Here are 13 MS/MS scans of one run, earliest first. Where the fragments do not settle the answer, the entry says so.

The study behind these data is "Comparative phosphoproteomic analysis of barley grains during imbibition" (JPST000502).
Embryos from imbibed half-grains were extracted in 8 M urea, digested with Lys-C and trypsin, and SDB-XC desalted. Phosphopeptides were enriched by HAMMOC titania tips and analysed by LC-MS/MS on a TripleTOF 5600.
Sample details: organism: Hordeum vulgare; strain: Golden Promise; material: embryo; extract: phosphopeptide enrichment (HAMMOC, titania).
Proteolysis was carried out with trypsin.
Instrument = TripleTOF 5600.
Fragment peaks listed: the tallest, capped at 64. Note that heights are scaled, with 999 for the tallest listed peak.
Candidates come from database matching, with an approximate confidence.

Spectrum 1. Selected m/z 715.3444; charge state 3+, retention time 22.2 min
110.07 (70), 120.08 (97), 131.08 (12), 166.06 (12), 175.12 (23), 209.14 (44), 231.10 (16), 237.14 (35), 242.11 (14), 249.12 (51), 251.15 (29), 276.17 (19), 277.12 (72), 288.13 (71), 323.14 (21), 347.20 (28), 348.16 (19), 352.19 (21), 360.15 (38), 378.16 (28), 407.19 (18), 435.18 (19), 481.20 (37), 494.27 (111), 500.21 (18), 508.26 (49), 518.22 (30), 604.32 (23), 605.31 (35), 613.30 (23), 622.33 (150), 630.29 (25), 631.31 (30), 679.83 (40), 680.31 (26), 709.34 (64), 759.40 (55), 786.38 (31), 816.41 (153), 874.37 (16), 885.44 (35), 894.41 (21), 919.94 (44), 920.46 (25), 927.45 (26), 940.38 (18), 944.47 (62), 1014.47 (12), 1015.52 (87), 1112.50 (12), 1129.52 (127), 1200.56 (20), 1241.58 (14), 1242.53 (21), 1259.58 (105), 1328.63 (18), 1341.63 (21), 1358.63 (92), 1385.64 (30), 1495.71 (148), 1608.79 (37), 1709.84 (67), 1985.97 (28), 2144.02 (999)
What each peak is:
276.17 → y(2) +TR
347.20 → y(3) +A
494.27 → y(4) +F
622.33 → y(5) +Q
759.40 → y(6) +H
816.41 → y(7) +G
944.47 → y(8) +Q
1015.52 → y(9) +A
508.26 → y(9)^2
1259.58 → y(11) +ED
630.29 → y(11)^2
1358.63 → y(12) +V
679.83 → y(12)^2
1495.71 → y(13) +H
1608.79 → y(14) +I
1709.84 → y(15) +T
919.94 → y(16)^2 +E
1985.97 → y(17) +F
786.38 → b(7)
885.44 → b(8) +V
1014.47 → b(9) +E
1129.52 → b(10) +D
1200.56 → b(11) +A
1328.63 → b(12) +Q
1385.64 → b(13) +G
604.32 → y(5)-H2O
605.31 → y(5)-NH3
927.45 → y(8)-NH3
1241.58 → y(11)-H2O
1341.63 → y(12)-NH3
288.13 → b(3)-H2O
518.22 → b(5)-H2O
631.31 → b(6)-H2O
131.08 → a(2)
709.34 → parent-H2O^3
2144.02 → parent
209.14 → int. HV-CO
237.14 → int. HV
249.12 → int. TF
251.15 → int. IH
481.20 → int. HVED
110.07 → imm. H
120.08 → imm. F
Candidates:
1. GTFETIHVEDAQGHQFATR 99%
Intensity explained: 87%

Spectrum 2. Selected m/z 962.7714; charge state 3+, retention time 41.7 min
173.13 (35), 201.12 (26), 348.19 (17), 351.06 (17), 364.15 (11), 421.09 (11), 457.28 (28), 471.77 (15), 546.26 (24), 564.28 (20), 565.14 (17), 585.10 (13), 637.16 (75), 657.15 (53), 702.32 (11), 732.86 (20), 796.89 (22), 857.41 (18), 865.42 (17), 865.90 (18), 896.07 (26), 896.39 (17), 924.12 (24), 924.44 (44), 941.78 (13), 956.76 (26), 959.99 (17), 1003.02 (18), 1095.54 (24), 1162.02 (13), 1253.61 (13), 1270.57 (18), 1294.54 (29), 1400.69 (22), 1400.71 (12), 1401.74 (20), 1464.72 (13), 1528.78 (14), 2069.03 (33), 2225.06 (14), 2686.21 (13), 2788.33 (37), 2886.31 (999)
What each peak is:
457.28 → y(5)
471.77 → y(9)^2
1464.72 → y(13)
732.86 → y(13)^2
796.89 → y(15)^2 +GA
865.42 → y(16)^2 +H
2069.03 → y(19) +PEL
1162.02 → y(21)^2 +SS[Phospho]
2686.21 → y(24) +FSE
896.07 → y(24)^3
201.12 → b(2) +TV
348.19 → b(3) +F
564.28 → b(5) +SE
1294.54 → b(11)
1400.71 → y(13)-CH4SO
1528.78 → y(15)-CH4SO
2225.06 → y(21)-H3PO4
546.26 → b(5)-H2O
173.13 → a(2)
956.76 → parent-H2O^3
2886.31 → parent
Candidates:
1. TVFSESS[Phospho]PELHGAPM[Oxidation]YDSERIPAAAK 65%
2. TVFSES[Phospho]SPELHGAPM[Oxidation]YDSERIPAAAK 20%
Positional isomers that this scan does not fully resolve.

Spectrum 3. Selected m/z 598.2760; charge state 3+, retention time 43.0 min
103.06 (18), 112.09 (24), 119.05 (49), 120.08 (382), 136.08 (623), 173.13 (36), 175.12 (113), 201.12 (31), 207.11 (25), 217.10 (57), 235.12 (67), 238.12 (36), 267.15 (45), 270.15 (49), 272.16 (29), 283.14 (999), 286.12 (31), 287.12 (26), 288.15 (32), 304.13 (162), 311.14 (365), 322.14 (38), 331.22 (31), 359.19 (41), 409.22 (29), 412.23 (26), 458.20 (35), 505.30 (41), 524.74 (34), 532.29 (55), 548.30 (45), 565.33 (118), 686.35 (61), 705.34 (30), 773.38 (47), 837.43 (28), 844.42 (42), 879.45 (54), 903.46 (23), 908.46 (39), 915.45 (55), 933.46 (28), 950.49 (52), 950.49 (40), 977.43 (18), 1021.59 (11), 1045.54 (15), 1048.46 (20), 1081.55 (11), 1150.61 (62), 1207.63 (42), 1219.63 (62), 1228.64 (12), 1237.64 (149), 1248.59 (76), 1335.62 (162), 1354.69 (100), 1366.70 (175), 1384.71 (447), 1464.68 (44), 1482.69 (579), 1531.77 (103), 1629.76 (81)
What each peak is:
175.12 → y(1) +R
331.22 → y(2) +R
565.33 → y(4) +PH
977.43 → y(8)
1048.46 → y(9) +A
524.74 → y(9)^2
1248.59 → y(11) +SL
1335.62 → y(12) +S
1482.69 → y(13) +F
1629.76 → y(14) +F
311.14 → b(2) +YF
458.20 → b(3) +F
548.30 → y(4)-NH3
879.45 → y(8)-H3PO4
950.49 → y(9)-H3PO4
532.29 → y(10)-H3PO4^2
1150.61 → y(11)-H3PO4
1237.64 → y(12)-H3PO4
1384.71 → y(13)-H3PO4
1464.68 → y(13)-H2O
1531.77 → y(14)-H3PO4
283.14 → a(2)
173.13 → int. SL-CO
201.12 → int. SL
235.12 → int. PH
270.15 → int. SSL-H2O
272.16 → int. SLA
288.15 → int. SSL
359.19 → int. SSLA
112.09 → imm. R-NH3
120.08 → imm. F
136.08 → imm. Y
Candidates:
1. YFFSSLAASSS[Phospho]PHRR 70%
2. YFFSSLAASS[Phospho]SPHRR 15%
3. YFFSSLAAS[Phospho]SSPHRR 15%
Positional isomers that this scan does not fully resolve.

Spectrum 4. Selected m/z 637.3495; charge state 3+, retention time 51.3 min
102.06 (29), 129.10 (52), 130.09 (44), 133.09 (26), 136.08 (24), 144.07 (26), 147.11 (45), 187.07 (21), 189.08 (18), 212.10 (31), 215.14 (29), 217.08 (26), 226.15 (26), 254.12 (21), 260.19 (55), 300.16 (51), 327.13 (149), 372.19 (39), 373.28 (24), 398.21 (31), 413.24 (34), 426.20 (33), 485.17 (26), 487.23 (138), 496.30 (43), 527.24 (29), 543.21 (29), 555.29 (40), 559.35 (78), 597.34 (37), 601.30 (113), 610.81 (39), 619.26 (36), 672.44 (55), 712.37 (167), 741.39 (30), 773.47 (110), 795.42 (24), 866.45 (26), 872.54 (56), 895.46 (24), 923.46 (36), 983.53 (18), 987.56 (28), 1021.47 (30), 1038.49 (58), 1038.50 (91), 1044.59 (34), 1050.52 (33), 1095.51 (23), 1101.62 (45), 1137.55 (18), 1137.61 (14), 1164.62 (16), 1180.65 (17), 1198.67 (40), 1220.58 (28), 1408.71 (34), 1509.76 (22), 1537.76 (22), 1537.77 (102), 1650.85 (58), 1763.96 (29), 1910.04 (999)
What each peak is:
147.11 → y(1) +K
260.19 → y(2) +L
373.28 → y(3) +L
559.35 → y(5) +GE
672.44 → y(6) +L
773.47 → y(7) +T
872.54 → y(8) +V
987.56 → y(9) +D
1044.59 → y(10) +G
1101.62 → y(11) +G
1198.67 → y(12) +P
217.08 → b(2) +DT
487.23 → b(4) +NR
712.37 → b(6) +PK
866.45 → b(8) +PG
923.46 → b(9) +G
1038.49 → b(10) +D
1137.55 → b(11) +V
1408.71 → b(14) +TLG
1537.76 → b(15) +E
1650.85 → b(16) +L
1763.96 → b(17) +L
129.10 → y(1)-H2O
130.09 → y(1)-NH3
1180.65 → y(12)-H2O
1021.47 → b(10)-NH3
610.81 → b(12)-H2O^2
1509.76 → a(15)
1910.04 → parent
212.10 → int. PGG
327.13 → int. PGGD
413.24 → int. LGEL
426.20 → int. PGGDV
496.30 → int. NRPK
527.24 → int. PGGDVT
Candidates:
1. DTNRPKPGGDVTLGELLK 99%
Intensity explained: 72%

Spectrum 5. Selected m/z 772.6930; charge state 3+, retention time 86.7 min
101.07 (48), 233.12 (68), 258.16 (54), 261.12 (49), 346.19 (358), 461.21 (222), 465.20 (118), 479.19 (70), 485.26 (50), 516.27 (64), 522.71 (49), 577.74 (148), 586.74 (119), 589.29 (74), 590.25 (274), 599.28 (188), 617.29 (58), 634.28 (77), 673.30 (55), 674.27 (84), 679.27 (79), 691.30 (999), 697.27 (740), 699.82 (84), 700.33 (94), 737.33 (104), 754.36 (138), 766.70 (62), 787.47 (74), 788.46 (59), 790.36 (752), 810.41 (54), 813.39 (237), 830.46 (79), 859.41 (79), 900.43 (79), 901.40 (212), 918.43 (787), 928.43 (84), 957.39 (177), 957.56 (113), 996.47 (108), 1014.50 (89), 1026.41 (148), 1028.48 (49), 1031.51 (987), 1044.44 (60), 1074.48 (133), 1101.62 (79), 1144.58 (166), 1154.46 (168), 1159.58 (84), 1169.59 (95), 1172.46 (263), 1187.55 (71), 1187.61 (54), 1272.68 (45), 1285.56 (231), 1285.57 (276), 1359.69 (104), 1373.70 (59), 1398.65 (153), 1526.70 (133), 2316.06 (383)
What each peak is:
346.19 → y(3) +GNR
461.21 → y(4) +D
590.25 → y(5) +E
691.30 → y(6) +T
790.36 → y(7) +V
918.43 → y(8) +Q
1031.51 → y(9) +L
516.27 → y(9)^2
1144.58 → y(10) +I
1272.68 → y(11) +Q
1359.69 → y(12) +S
810.41 → y(14)^2 +PY
258.16 → b(2) +RT
697.27 → b(6)
957.39 → b(8) +PY
479.19 → b(8)^2
522.71 → b(9)^2 +S
1172.46 → b(10) +Q
586.74 → b(10)^2
1285.56 → b(11) +I
1398.65 → b(12) +L
699.82 → b(12)^2
1526.70 → b(13) +Q
813.39 → b(14)^2 +V
928.43 → b(16)^2 +TE
673.30 → y(6)-H2O
674.27 → y(6)-NH3
900.43 → y(8)-H2O
901.40 → y(8)-NH3
1014.50 → y(9)-NH3
599.28 → b(6)-H3PO4
859.41 → b(8)-H3PO4
1026.41 → b(9)-H2O
1074.48 → b(10)-H3PO4
1154.46 → b(10)-H2O
577.74 → b(10)-H2O^2
634.28 → b(11)-H2O^2
766.70 → parent-H2O^3
2316.06 → parent
261.12 → int. PY
589.29 → int. PYSQI
101.07 → imm. Q
Candidates:
1. RTSS[Phospho]ANPYSQILQVTEDGNR 50%
2. RTS[Phospho]SANPYSQILQVTEDGNR 45%
Positional isomers that this scan does not fully resolve.

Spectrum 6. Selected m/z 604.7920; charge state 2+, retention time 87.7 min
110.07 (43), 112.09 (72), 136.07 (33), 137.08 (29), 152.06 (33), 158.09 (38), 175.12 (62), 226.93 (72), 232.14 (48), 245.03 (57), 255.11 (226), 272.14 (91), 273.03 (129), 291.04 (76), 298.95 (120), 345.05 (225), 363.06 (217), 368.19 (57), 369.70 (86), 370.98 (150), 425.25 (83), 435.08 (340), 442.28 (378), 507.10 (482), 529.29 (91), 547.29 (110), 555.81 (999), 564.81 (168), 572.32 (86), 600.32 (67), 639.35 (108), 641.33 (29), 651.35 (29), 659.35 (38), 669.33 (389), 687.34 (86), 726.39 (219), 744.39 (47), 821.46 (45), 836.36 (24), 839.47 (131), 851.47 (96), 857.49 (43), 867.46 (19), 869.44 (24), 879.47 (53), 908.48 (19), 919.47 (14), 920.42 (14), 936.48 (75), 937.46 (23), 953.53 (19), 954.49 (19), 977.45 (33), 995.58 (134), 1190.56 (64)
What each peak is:
175.12 → y(1) +R
232.14 → y(2) +G
442.28 → y(4) +PL
937.46 → y(9)
547.29 → y(10)^2 +R
272.14 → b(2) +DR
600.32 → b(6)
977.45 → b(9) +S[Phospho]PL
158.09 → y(1)-NH3
425.25 → y(4)-NH3
639.35 → y(7)-H3PO4
726.39 → y(8)-H3PO4
839.47 → y(9)-H3PO4
920.42 → y(9)-NH3
995.58 → y(10)-H3PO4
255.11 → b(2)-NH3
368.19 → b(3)-NH3
669.33 → b(7)-H3PO4
879.47 → b(9)-H3PO4
936.48 → b(10)-H3PO4
572.32 → a(6)
555.81 → parent-H3PO4^2
112.09 → imm. R-NH3
Candidates:
1. DRLSGAS[Phospho]PLGR 99%
Intensity explained: 54%

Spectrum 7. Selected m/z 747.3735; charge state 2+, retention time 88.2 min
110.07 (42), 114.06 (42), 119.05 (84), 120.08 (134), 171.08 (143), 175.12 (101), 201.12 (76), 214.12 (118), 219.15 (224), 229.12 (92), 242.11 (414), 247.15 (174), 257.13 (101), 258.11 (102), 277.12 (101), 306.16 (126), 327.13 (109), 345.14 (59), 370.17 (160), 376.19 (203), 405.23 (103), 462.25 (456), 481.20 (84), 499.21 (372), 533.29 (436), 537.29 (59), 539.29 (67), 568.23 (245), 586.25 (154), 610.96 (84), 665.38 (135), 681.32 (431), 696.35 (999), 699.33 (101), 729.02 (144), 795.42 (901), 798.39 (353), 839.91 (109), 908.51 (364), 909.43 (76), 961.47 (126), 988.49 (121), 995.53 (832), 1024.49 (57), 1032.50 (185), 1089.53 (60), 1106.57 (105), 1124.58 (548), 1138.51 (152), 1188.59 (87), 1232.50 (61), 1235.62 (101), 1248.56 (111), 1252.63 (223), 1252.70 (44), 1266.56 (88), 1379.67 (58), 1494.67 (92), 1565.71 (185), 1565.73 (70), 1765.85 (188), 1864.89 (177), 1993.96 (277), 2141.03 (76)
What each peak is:
175.12 → y(1) +R
306.16 → y(2) +M
405.23 → y(3) +V
462.25 → y(4) +G
533.29 → y(5) +A
696.35 → y(6) +Y
795.42 → y(7) +V
908.51 → y(8) +L
995.53 → y(9) +S
1124.58 → y(10) +E
1252.63 → y(11) +Q
114.06 → b(1) +[Acetyl]-A
171.08 → b(2) +G
242.11 → b(3) +A
370.17 → b(4) +Q
499.21 → b(5) +E
586.25 → b(6) +S
699.33 → b(7) +L
798.39 → b(8) +V
961.47 → b(9) +Y
1032.50 → b(10) +A
1089.53 → b(11) +G
1188.59 → b(12) +V
1106.57 → y(10)-H2O
1235.62 → y(11)-NH3
481.20 → b(5)-H2O
568.23 → b(6)-H2O
681.32 → b(7)-H2O
214.12 → a(3)
257.13 → int. GAQ
327.13 → int. QES-H2O
345.14 → int. QES
Candidates:
1. [Acetyl]-AGAQESLVYAGVMR 99%
Intensity explained: 70%
Apparently also in the isolation window: VFEVSLADLQNDEDQAYRK (3+, m/z 747.37): b(2) 247.15, b(3) 376.19, y(9) 1138.51, y(12) 1494.67, y(13) 1565.73, y(15) 1765.85, y(17) 1993.96, y(18) 2141.03

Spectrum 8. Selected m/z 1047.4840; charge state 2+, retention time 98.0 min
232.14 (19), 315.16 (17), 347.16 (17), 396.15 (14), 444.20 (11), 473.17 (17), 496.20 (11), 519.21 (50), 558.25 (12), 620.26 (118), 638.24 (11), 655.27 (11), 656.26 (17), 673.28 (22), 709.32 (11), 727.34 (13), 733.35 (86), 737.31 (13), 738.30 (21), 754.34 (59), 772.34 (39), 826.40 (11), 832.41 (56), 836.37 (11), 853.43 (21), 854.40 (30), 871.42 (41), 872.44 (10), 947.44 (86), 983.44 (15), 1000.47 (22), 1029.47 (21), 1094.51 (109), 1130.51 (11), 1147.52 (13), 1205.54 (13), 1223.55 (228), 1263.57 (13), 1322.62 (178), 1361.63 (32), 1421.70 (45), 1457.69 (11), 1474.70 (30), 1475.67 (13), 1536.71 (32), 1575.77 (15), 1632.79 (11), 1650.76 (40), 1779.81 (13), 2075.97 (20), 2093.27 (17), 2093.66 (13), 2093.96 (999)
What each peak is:
232.14 → y(2) +GR
519.21 → y(5) +GDD
620.26 → y(6) +T
733.35 → y(7) +I
832.41 → y(8) +V
947.44 → y(9) +D
1094.51 → y(10) +F
1223.55 → y(11) +E
1322.62 → y(12) +V
1421.70 → y(13) +V
1536.71 → y(14) +D
1650.76 → y(15) +N
1779.81 → y(16) +E
315.16 → b(3) +SLN
558.25 → b(5) +EN
673.28 → b(6) +D
772.34 → b(7) +V
871.42 → b(8) +V
1000.47 → b(9) +E
1147.52 → b(10) +F
1361.63 → b(12) +DV
1474.70 → b(13) +I
1575.77 → b(14) +T
1632.79 → b(15) +G
1205.54 → y(11)-H2O
655.27 → b(6)-H2O
656.26 → b(6)-NH3
754.34 → b(7)-H2O
854.40 → b(8)-NH3
983.44 → b(9)-NH3
1130.51 → b(10)-NH3
1457.69 → b(13)-NH3
2093.96 → parent
Candidates:
1. SLNENDVVEFDVITGDDGR 99%
Intensity explained: 90%

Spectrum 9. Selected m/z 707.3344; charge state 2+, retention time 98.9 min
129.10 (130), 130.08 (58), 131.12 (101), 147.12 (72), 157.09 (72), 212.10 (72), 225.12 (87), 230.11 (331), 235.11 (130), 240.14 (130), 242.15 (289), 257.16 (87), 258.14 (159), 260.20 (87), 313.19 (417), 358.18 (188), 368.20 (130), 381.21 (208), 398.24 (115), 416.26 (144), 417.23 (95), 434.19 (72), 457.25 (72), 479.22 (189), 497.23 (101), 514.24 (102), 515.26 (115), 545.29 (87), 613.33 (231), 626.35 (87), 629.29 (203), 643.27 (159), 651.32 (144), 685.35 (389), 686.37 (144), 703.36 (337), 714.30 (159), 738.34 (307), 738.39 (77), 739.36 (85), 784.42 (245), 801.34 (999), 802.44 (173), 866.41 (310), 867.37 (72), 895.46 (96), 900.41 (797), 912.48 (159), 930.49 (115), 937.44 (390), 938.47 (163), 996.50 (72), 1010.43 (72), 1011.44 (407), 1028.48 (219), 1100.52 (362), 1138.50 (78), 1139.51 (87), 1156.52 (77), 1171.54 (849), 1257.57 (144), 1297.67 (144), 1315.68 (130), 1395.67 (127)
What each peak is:
643.27 → y(5)
714.30 → y(6) +A
801.34 → y(7) +S
900.41 → y(8) +V
1156.52 → y(10) +QQ
1257.57 → y(11) +T
629.29 → y(11)^2
157.09 → b(2) +GV
258.14 → b(3) +T
613.33 → b(6) +QQV
130.08 → y(1)-NH3
545.29 → y(5)-H3PO4
703.36 → y(7)-H3PO4
802.44 → y(8)-H3PO4
930.49 → y(9)-H3PO4
1011.44 → y(9)-NH3
368.20 → b(4)-H2O
497.23 → b(5)-NH3
129.10 → a(2)
212.10 → int. TQ-H2O
230.11 → int. TQ
Candidates:
1. GVTQQVSAESS[Phospho]LK 60%
2. GVTQQVSAES[Phospho]SLK 40%
Positional isomers that this scan does not fully resolve.

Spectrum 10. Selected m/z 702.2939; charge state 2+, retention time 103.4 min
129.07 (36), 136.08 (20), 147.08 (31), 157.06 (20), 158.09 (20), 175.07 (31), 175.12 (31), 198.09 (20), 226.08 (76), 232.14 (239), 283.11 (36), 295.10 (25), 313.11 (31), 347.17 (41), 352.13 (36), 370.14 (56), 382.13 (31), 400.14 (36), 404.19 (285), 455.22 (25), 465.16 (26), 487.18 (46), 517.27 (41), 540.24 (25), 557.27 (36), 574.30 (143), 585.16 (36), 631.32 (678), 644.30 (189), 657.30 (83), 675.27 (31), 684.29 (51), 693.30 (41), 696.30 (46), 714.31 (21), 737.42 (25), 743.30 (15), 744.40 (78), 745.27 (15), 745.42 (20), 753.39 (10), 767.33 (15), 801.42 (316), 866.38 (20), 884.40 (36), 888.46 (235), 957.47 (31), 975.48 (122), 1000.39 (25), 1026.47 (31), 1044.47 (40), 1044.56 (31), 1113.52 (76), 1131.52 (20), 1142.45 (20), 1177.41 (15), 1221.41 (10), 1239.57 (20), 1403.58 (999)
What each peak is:
175.12 → y(1) +R
232.14 → y(2) +G
347.17 → y(3) +D
404.19 → y(4) +G
517.27 → y(5) +I
574.30 → y(6) +G
631.32 → y(7) +G
744.40 → y(8) +L
801.42 → y(9) +G
888.46 → y(10) +S
975.48 → y(11) +S
1000.39 → b(11)
158.09 → y(1)-NH3
557.27 → y(6)-NH3
957.47 → y(11)-H2O
1131.52 → y(13)-H2O
157.06 → b(2)-H3PO4
585.16 → b(6)-H2O
693.30 → parent-H2O^2
1403.58 → parent
Candidates:
1. SS[Phospho]SSSSGLGGIGDGR 40%
2. SSSS[Phospho]SSGLGGIGDGR 25%
3. SSS[Phospho]SSSGLGGIGDGR 20%
4. S[Phospho]SSSSSGLGGIGDGR 15%
Positional isomers that this scan does not fully resolve.

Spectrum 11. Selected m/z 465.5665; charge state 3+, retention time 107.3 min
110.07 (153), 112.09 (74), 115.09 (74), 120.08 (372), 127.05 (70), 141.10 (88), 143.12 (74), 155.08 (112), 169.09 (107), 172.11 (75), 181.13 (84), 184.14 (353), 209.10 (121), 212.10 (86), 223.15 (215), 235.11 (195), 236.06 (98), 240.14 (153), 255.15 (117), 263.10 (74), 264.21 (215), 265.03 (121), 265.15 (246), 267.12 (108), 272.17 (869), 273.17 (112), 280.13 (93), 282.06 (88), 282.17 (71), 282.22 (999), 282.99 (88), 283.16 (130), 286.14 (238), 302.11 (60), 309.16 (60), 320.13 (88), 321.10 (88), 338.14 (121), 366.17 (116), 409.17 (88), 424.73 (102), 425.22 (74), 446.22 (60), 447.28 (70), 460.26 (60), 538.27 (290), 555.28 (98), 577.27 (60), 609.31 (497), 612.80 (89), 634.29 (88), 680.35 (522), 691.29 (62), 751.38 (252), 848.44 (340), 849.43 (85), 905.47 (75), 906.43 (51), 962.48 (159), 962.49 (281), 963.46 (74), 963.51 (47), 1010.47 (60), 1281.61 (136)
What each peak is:
272.17 → y(2) +PR
538.27 → y(4) +HE
609.31 → y(5) +A
680.35 → y(6) +A
751.38 → y(7) +A
848.44 → y(8) +P
424.73 → y(8)^2
905.47 → y(9) +G
962.48 → y(10) +G
555.28 → y(11)^2 +F
612.80 → y(12)^2 +D
1281.61 → y(13) +G
286.14 → b(3) +LGD
255.15 → y(2)-NH3
143.12 → a(2)
155.08 → int. GP
209.10 → int. AH
212.10 → int. GGP
240.14 → int. PAA
577.27 → int. PAAAHE
110.07 → imm. H
120.08 → imm. F
Candidates:
1. LGDFGGPAAAHEPR 99%
Intensity explained: 48%

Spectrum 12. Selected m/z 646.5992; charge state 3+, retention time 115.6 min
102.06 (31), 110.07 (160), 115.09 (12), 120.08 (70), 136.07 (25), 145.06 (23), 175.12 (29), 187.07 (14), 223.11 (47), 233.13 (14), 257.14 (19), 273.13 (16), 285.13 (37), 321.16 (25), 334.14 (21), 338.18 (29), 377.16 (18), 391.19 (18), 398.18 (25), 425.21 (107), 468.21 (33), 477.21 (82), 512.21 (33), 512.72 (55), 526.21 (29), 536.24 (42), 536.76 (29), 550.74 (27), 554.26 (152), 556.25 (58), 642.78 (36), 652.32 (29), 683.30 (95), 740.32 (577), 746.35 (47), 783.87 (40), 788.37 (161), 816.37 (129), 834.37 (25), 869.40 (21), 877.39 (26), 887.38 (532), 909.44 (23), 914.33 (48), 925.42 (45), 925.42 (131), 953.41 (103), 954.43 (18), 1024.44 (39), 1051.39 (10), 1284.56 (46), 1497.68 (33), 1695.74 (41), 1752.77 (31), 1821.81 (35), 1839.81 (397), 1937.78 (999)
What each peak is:
175.12 → y(1) +R
338.18 → y(2) +Y
425.21 → y(3) +S
554.26 → y(4) +E
683.30 → y(5) +E
740.32 → y(6) +G
887.38 → y(7) +F
1024.44 → y(8) +H
512.72 → y(8)^2
1284.56 → y(10) +PY
642.78 → y(10)^2
1497.68 → y(12) +GR
145.06 → b(2) +SG
914.33 → b(8)
1051.39 → b(9) +H
526.21 → b(9)^2
321.16 → y(2)-NH3
536.24 → y(4)-H2O
1695.74 → y(14)-H3PO4
1752.77 → y(15)-H3PO4
556.25 → b(6)-H3PO4
816.37 → b(8)-H3PO4
953.41 → b(9)-H3PO4
477.21 → b(9)-H3PO4^2
550.74 → b(10)-H3PO4^2
1937.78 → parent
257.14 → int. HF-CO
285.13 → int. HF
334.14 → int. FGE
110.07 → imm. H
120.08 → imm. F
136.07 → imm. Y
Candidates:
1. SGES[Phospho]GRPYHFGEESYR 85%
2. S[Phospho]GESGRPYHFGEESYR 15%
Positional isomers that this scan does not fully resolve.
Intensity explained: 74%

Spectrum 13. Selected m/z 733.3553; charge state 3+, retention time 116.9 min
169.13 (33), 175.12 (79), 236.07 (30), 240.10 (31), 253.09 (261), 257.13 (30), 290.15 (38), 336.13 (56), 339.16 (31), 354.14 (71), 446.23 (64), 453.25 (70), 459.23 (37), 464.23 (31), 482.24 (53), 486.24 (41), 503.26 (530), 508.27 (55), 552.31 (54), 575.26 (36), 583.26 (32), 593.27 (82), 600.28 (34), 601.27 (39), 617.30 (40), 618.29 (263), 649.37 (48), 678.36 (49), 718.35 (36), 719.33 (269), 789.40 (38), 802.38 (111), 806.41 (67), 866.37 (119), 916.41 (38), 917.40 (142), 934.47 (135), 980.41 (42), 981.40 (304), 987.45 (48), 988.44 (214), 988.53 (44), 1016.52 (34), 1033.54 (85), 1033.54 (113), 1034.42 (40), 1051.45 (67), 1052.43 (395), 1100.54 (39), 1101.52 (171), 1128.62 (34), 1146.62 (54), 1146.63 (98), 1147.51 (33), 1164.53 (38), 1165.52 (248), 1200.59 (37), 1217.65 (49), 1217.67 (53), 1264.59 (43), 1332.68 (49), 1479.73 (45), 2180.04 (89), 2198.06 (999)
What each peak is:
175.12 → y(1) +R
290.15 → y(2) +D
446.23 → y(4) +GV
503.26 → y(5) +G
617.30 → y(6) +N
718.35 → y(7) +T
980.41 → y(9) +DM[Oxidation]
1051.45 → y(10) +A
1164.53 → y(11) +L
253.09 → b(2) +DH
354.14 → b(3) +T
482.24 → b(4) +K
678.36 → b(6) +PV
806.41 → b(7) +Q
934.47 → b(8) +Q
1033.54 → b(9) +V
1146.63 → b(10) +L
1217.67 → b(11) +A
1332.68 → b(12) +D
1479.73 → b(13) +M[Oxidation]
486.24 → y(5)-NH3
600.28 → y(6)-NH3
916.41 → y(9)-CH4SO
987.45 → y(10)-CH4SO
1034.42 → y(10)-NH3
1147.51 → y(11)-NH3
336.13 → b(3)-H2O
464.23 → b(4)-H2O
789.40 → b(7)-NH3
459.23 → b(8)-NH3^2
1016.52 → b(9)-NH3
508.27 → b(9)-H2O^2
1128.62 → b(10)-H2O
453.25 → int. PVQQ
552.31 → int. PVQQV
Candidates:
1. DHTKPVQQVLADM[Oxidation]TNGGVDR picked at isotope +1 90%
Intensity explained: 39%